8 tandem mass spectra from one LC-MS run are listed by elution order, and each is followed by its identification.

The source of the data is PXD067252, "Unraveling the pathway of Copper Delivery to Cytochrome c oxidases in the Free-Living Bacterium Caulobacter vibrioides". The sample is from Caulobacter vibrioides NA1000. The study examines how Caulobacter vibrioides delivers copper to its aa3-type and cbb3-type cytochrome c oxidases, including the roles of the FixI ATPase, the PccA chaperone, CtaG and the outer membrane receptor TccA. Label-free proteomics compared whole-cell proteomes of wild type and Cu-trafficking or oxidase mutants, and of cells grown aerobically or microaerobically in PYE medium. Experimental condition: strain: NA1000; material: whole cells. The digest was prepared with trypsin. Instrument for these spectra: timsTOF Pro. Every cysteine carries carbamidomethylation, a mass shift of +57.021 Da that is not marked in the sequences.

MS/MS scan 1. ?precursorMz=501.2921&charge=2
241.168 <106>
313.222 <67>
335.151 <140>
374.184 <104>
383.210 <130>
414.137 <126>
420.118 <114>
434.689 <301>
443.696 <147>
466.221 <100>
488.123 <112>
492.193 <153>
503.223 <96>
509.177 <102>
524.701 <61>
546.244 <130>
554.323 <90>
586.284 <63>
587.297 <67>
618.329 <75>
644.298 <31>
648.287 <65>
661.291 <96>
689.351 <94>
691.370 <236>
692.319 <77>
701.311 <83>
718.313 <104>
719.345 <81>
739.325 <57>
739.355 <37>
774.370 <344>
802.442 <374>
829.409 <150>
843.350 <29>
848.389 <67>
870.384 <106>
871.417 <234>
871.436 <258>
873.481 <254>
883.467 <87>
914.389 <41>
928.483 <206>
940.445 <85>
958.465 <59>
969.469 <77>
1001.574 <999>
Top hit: KALAENVTR
ID confidence: 90%
Modified residues: none | Precursor neutral mass: 1000.570 Da
Peaks accounted for: b3 at 313.222, y5 at 618.329, y6 at 689.351, y7 at 802.442, y8 at 873.481, prec at 1001.574

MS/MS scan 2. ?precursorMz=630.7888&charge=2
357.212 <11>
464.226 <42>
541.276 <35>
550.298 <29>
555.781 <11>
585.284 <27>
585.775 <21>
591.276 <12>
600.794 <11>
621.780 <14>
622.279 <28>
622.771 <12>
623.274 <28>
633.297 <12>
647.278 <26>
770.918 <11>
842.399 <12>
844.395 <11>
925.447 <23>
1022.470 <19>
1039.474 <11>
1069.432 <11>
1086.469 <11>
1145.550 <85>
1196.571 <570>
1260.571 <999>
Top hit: DRM[Oxidation]YEFLDR
ID confidence: 90%
Modified residues: oxidation on M3 | Precursor neutral mass: 1259.563 Da
Peaks accounted for: y4 at 550.298, prec-H2O²⁺ at 621.780, prec-NH3²⁺ at 622.279, b5-CH4SO at 647.278, y6 at 842.399, y7-CH4SO at 925.447, b8-NH3 at 1069.432, b8 at 1086.469, y8 at 1145.550, prec at 1260.571

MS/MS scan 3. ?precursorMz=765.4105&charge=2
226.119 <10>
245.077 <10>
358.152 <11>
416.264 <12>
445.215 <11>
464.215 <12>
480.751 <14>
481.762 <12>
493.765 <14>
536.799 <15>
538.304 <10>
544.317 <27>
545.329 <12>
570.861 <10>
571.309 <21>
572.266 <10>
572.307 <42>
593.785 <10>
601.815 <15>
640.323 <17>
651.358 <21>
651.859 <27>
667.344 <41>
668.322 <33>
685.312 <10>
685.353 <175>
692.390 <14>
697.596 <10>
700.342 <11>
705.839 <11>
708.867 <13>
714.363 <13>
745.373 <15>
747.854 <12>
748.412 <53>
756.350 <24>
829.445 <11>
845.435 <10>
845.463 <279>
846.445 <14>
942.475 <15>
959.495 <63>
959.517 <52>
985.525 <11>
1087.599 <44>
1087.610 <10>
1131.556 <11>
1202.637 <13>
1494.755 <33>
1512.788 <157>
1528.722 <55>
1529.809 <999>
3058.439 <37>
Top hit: IDVDKNPGFAGQLR
ID confidence: 99%
Modified residues: none | Precursor neutral mass: 1528.806 Da
Peaks accounted for: y3 at 416.264, y5 at 544.317, b5 at 571.309, y11²⁺ at 601.815, y12²⁺ at 651.358, y12²⁺+i at 651.859, b6-H2O at 667.344, b6-NH3 at 668.322, b6 at 685.353, y13-NH3²⁺ at 700.342, y13²⁺ at 708.867, y7 at 748.412, y8 at 845.463, y9-NH3 at 942.475, y9 at 959.495, y10 at 1087.599, y11 at 1202.637, prec at 1529.809

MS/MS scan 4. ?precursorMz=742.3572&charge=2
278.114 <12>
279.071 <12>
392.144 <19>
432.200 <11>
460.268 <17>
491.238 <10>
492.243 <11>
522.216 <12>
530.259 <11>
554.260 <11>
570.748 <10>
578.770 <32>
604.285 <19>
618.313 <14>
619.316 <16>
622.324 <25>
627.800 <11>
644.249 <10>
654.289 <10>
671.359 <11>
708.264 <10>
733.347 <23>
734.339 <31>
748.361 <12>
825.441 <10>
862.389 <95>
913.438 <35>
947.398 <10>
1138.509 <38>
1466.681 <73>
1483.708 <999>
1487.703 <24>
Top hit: RMVTMQDFEQAK
ID confidence: 90%
Modified residues: none | Precursor neutral mass: 1482.700 Da
Peaks accounted for: b5 at 619.316, y5 at 622.324, prec-H2O²⁺ at 733.347, b7 at 862.389, b9 at 1138.509, prec at 1483.708

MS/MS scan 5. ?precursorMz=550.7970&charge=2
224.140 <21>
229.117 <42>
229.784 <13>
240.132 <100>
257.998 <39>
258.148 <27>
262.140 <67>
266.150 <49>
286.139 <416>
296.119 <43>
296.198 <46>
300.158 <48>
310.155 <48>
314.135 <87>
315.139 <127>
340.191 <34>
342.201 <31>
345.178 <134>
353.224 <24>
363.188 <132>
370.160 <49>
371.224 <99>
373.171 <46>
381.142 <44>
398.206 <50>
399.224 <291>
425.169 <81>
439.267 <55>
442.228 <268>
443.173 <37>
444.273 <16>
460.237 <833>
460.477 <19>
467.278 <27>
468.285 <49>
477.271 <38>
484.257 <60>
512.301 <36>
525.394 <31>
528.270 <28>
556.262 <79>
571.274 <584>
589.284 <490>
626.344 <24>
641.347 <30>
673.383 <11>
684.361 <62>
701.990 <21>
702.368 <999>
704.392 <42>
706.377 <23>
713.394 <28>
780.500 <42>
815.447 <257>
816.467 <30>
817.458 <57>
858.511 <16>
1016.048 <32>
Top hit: GDLLIEPTDK
ID confidence: 99%
Modified residues: none | Precursor neutral mass: 1099.579 Da
Peaks accounted for: int. DL at 229.117, a3 at 258.148, y2 at 262.140, b3 at 286.139, int. PTD at 314.135, int. DLL at 342.201, y3-H2O at 345.178, y3 at 363.188, b4 at 399.224, y4-H2O at 442.228, y4 at 460.237, b5 at 512.301, y5-H2O at 571.274, y5 at 589.284, b6 at 641.347, y6-H2O at 684.361, y6 at 702.368, y7 at 815.447

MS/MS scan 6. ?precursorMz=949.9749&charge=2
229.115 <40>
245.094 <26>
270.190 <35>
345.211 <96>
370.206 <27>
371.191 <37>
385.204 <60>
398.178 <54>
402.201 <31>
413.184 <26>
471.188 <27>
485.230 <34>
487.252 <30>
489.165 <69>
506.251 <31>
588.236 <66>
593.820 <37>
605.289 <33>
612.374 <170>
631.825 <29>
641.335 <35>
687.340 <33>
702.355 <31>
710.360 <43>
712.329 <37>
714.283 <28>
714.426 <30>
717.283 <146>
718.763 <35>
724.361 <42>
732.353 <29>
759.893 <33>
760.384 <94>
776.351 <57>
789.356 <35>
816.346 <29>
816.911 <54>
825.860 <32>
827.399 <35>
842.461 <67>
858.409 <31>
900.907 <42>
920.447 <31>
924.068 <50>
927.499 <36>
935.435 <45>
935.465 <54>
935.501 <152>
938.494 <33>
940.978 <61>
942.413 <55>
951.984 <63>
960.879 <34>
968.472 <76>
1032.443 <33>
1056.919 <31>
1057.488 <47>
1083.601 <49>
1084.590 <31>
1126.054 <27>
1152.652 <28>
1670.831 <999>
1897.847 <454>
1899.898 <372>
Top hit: DLPM[Oxidation]DEVQIETPVAPTK
ID confidence: 90%
Modified residues: oxidation on M4 | Precursor neutral mass: 1897.935 Da
Peaks accounted for: b2 at 229.115, y3 at 345.211, int. QIE at 371.191, int. PM[Oxidation]DE at 489.165, b5 at 588.236, y6 at 612.374, b6 at 717.283, b7 at 816.346, y15-NH3²⁺ at 827.399, y8 at 842.461, prec-H2O²⁺ at 940.978, b9 at 1057.488, y10 at 1083.601, y15 at 1670.831

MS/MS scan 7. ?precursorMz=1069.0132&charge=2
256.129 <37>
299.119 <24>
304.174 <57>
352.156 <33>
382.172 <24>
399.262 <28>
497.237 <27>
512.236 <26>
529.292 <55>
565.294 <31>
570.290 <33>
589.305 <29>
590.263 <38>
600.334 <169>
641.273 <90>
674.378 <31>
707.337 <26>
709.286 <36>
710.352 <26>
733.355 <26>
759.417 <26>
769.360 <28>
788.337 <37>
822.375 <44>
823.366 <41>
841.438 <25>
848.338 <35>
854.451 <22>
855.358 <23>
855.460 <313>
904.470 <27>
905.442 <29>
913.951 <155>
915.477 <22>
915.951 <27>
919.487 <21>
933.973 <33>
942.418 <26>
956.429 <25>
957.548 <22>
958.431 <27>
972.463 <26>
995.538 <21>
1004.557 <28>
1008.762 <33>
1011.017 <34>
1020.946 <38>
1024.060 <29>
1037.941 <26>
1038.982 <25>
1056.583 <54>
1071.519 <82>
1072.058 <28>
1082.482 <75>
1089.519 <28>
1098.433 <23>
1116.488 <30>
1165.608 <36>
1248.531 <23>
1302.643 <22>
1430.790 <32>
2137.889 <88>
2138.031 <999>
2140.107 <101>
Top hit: FYPGDEIEMTVPSAPELNK
ID confidence: 90%
Modified residues: none | Precursor neutral mass: 2136.012 Da
Peaks accounted for: y5 at 600.334, b6 at 709.286, b7 at 822.375, y8 at 855.460, y17-NH3²⁺ at 905.442, y17²⁺ at 913.951

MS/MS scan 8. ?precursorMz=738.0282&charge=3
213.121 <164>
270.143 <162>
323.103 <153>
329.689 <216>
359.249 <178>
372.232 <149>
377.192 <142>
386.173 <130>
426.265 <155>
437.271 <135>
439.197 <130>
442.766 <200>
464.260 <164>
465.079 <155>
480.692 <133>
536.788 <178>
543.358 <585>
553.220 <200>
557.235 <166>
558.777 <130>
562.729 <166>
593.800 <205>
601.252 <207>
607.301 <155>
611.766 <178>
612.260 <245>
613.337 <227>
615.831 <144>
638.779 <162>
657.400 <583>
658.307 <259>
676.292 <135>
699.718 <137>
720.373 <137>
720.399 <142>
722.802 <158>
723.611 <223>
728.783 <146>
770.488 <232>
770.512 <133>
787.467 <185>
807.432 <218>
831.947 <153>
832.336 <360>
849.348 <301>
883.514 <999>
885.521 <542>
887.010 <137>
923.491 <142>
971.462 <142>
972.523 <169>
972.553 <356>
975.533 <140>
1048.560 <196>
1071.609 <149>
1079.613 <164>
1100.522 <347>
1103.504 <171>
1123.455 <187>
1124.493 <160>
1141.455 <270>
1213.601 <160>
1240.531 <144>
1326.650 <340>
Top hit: EFFDHSSQYVDSLNAIIAR
ID confidence: 90%
Modified residues: none | Precursor neutral mass: 2211.063 Da
Peaks accounted for: b8-H2O²⁺ at 480.692, y5 at 543.358, b10-H2O²⁺ at 611.766, b10-NH3²⁺ at 612.260, y6 at 657.400, y7 at 770.488, b7-H2O at 832.336, y9 at 972.553, y10 at 1071.609, b9-H2O at 1123.455, b9 at 1141.455, b10 at 1240.531